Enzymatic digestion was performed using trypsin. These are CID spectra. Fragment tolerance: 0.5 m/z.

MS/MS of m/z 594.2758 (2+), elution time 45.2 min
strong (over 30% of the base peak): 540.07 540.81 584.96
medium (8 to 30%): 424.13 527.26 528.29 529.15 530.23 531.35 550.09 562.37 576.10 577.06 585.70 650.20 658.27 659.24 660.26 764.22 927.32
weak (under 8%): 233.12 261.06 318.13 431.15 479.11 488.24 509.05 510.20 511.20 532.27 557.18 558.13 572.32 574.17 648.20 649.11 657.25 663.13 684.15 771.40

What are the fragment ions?
479.11	y4
550.09	y5 +A
663.13	y6 +L
764.22	y7 +T
927.32	y8 +Y
261.06	b2 +M(+15.99)L
424.13	b3 +Y
233.12	a2
584.96	parent-H2O^2

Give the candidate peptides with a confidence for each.
M(+15.99)LYTLAC(+57.02)DGK
Certainty: 99%